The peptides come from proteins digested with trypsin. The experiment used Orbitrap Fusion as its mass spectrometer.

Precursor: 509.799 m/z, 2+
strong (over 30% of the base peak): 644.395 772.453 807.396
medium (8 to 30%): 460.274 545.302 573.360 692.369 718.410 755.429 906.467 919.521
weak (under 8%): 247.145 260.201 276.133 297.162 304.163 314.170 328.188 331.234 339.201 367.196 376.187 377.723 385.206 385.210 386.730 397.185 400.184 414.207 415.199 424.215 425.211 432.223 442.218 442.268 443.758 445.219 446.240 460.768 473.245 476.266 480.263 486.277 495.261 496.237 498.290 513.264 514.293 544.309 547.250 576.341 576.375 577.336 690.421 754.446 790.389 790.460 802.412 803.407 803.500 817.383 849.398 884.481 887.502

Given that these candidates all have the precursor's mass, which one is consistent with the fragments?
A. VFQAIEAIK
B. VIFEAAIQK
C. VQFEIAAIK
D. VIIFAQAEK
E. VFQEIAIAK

The answer is A.

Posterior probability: 99%
Explained peaks:
y3 331.234
y4 460.274
y5 573.360
y6 644.395
y7 772.453
y7²⁺ 386.730
y8 919.521
b2 247.145
b4 446.240
y4-H2O 442.268
y7-H2O 754.446
y7-NH3 755.429
y7-H2O²⁺ 377.723
AIE internal 314.170
AIEA internal 385.206
Another precursor seems to contribute: LVDFIQER (2+), giving y2 304.163, b3 328.188, y4 545.302, y5 692.369, y6 807.396, y7 906.467